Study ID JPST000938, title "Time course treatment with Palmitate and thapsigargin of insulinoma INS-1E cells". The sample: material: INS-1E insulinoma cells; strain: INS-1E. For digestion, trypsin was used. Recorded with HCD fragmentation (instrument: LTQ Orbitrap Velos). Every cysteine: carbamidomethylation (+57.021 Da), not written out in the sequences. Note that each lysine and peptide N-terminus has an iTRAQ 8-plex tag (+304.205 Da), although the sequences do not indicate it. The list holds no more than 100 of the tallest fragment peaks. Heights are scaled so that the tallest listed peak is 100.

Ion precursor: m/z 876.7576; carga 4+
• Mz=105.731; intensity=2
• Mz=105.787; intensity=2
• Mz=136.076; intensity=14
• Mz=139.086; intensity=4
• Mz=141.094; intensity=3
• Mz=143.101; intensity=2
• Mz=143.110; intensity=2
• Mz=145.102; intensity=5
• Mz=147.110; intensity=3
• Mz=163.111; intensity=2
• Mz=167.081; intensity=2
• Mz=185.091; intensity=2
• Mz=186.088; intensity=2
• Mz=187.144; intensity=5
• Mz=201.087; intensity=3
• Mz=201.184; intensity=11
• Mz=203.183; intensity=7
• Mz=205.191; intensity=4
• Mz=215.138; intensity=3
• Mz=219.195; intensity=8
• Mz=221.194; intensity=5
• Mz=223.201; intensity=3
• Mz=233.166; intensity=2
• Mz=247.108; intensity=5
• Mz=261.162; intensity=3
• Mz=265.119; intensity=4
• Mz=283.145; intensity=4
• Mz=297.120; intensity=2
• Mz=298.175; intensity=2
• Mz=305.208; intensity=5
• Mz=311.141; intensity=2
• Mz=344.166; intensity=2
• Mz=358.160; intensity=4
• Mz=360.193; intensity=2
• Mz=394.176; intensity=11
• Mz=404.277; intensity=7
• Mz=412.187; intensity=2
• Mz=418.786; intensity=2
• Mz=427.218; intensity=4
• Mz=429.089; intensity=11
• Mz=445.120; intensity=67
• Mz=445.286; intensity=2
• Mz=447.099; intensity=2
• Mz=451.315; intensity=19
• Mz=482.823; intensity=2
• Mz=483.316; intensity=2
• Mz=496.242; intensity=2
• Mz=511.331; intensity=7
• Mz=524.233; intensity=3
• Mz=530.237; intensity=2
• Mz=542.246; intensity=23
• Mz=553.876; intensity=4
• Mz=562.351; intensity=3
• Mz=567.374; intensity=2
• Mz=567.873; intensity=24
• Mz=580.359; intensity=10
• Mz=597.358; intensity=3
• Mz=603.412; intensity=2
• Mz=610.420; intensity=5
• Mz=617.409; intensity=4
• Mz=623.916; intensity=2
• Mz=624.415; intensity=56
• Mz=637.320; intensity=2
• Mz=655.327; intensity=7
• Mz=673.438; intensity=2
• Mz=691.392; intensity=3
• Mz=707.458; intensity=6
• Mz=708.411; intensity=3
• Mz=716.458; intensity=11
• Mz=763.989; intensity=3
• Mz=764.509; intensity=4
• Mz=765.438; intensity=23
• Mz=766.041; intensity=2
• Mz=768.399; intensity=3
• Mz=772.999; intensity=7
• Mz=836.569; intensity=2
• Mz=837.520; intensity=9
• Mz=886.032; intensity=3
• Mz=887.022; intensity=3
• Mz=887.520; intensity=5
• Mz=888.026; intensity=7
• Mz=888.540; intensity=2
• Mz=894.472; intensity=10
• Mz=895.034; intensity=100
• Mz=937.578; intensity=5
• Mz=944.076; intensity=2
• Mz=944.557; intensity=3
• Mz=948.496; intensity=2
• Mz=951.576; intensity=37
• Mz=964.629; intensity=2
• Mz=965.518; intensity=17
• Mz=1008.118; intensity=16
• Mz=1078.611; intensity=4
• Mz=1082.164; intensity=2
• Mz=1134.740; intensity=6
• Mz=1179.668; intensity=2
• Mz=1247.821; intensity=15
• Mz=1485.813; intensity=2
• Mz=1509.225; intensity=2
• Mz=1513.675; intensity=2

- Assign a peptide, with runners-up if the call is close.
  VKQGLLPSLEDLLFYTIAEGQEK
Estimated probability: 99%
Alternatives: none close

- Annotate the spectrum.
  136.08 immonium Y, 167.08 int PS-H2O, 185.09 int PS, 186.09 int QG, 187.14 int TI-CO, 201.09 int AE, 215.14 int TI, 233.17 int LF-CO, 247.11 int YT-H2O, 261.16 int LF, 265.12 int YT, 283.15 int FY-CO, 298.18 int LPS, 305.21 whole tag, 311.14 int FY, 358.16 int LED, 394.18 int FYT-H2O, 404.28 b(1), 412.19 int FYT, 418.79 b(2)++, 427.22 int PSLE, 451.32 y(1), 482.82 b(3)++, 483.32 b(3)++ iso1, 511.33 b(4)++, 542.25 int PSLED, 562.35 y(2)-H2O, 567.87 b(5)++, 580.36 y(2), 624.42 b(6)++, 655.33 int PSLEDL, 691.39 y(3)-NH3, 707.46 b(8)-H2O++, 708.41 y(3), 716.46 b(8)++, 763.99 b(9)-H2O++, 765.44 y(4), 773.00 b(9)++, 836.57 b(2), 837.52 b(10)++, 886.03 b(11)-H2O++, 894.47 y(5), 895.03 b(11)++, 948.50 y(6)-NH3, 951.58 b(12)++, 964.63 b(3), 965.52 y(6), 1008.12 b(13)++, 1078.61 y(7), 1134.74 b(5), 1247.82 b(6)

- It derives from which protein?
  Glutaminase kidney isoform, mitochondrial (Gls, P13264, Rattus norvegicus), residues 136 to 158.

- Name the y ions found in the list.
  y1, y2, y3, y4, y5, y6 and y7.

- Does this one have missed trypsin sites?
  The chain stayed uncut after K2, which makes 1.

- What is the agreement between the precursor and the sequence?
  -1.2 ppm, based on a calculated m/z of 876.7587.